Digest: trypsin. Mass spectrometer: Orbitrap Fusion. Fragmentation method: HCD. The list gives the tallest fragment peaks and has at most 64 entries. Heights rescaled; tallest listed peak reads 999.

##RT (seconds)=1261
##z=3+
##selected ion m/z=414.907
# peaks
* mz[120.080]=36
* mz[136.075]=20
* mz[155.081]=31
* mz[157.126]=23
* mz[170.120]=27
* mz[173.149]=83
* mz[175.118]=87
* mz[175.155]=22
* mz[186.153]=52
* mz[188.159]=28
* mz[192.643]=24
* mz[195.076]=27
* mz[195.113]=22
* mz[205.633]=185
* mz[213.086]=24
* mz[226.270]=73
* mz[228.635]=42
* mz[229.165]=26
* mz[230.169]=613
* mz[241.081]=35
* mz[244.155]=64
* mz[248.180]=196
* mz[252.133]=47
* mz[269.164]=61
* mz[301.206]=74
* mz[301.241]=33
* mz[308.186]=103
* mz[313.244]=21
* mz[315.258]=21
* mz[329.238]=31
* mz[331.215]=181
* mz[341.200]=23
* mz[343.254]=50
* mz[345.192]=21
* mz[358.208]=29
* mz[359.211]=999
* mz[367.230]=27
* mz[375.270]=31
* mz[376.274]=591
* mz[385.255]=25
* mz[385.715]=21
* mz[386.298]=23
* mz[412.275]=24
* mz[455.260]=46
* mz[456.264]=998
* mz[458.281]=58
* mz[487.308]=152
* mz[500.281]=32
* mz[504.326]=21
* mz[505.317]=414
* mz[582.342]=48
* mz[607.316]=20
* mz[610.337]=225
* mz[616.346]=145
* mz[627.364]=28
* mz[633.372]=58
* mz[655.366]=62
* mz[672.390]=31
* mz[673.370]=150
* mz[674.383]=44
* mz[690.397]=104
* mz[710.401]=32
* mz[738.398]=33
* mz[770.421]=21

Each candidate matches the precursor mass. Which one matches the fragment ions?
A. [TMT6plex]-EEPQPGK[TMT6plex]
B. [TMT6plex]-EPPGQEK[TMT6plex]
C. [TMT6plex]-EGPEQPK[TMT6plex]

Best fit: B

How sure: 0.99
Fragment assignments: 376.274: y1; 505.317: y2; 633.372: y3; 690.397: y4; 359.211: b1; 456.264: b2; 610.337: b4; 738.398: b5; 487.308: y2-H2O; 244.155: y2-H2O^2+; 616.346: y3-NH3; 308.186: y3-H2O^2+; 672.390: y4-H2O; 673.370: y4-NH3; 770.421: y5-NH3; 385.715: y5-NH3^2+; 331.215: a1; 582.342: a4; 710.401: a5; 155.081: int PG; 195.113: int PP; 252.133: int PPG; 230.169: tag ion